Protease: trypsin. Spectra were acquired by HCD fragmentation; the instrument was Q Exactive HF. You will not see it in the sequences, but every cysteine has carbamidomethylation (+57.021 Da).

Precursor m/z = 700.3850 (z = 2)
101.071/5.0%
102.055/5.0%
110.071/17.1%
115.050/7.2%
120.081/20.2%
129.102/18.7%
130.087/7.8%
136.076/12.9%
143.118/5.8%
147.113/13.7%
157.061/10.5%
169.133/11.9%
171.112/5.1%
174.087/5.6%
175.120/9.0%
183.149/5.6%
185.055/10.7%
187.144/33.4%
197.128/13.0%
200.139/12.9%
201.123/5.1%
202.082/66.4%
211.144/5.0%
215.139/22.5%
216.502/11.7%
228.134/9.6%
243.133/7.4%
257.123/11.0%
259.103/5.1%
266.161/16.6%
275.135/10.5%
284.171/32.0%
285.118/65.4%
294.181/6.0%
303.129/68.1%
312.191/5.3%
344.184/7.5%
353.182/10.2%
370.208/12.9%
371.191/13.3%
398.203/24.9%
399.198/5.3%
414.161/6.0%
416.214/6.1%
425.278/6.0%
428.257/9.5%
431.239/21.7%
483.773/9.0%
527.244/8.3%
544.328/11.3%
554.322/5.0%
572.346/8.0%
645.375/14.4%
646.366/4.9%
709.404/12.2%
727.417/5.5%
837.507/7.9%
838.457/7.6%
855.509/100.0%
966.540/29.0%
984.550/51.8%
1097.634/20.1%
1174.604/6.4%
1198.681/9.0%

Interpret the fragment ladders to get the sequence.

For the precursor at m/z 700.3850 in charge state 2+, the neutral mass is 1398.755 Da.

Take water plus a proton (19.018) as the start and read the y series from the C-terminus:
y1 147.113: +128.095 = K
y2 284.171: +137.058 = H
y3 431.239: +147.068 = F
y4 544.328: +113.089 = L/I
y5 645.375: +101.047 = T
y7 855.509: +210.134 = a gap that could be L/I + P
y8 984.550: +129.041 = E
y9 1097.634: +113.084 = L/I
y10 1198.681: +101.047 = T
Final y -> MH+: 201.08 = a gap that could be N + S

b series, reading in from the N-terminus, initial value a proton (1.007):
b2 202.082: +201.075 = a gap that could be N + S
b3 303.129: +101.047 = T
b4 416.214: +113.085 = L/I

These singly charged ions give only part of the sequence: {201.075}TLE{210.134}TLFHK. Leu and Ile weigh the same, so both are written L.

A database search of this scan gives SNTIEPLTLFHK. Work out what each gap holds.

SN accounts for the 201.075 gap (calc. 201.075).
PL accounts for the 210.134 gap (calc. 210.137).
Peptide mass: 1398.751 Da (calculated).

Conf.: 99%
Fragment matches:
Imm-E: 102.055
Imm-H: 110.071
Imm-F: 120.081
y1-H2O: 129.102
y1-NH3: 130.087
y1: 147.113
a2: 174.087
int. PL-CO: 183.149
b2-NH3: 185.055
int. TI-CO: 187.144
int. TI-H2O: 197.128
b2: 202.082
int. PL: 211.144
int. TI: 215.139
int. IE: 243.133
y2-H2O: 266.161
a3: 275.135
y2: 284.171
b3-H2O: 285.118
int. PLT-H2O: 294.181
b3: 303.129
int. PLT: 312.191
int. TIE: 344.184
b4-H2O: 398.203
b4: 416.214
int. PLTL: 425.278
y7^2+: 428.257
y3: 431.239
y8-H2O^2+: 483.773
b5-H2O: 527.244
y4: 544.328
int. PLTLF: 572.346
y5: 645.375
int. PLTLFH: 709.404
y7: 855.509
y8-H2O: 966.540
y8: 984.550
y9: 1097.634
y10: 1198.681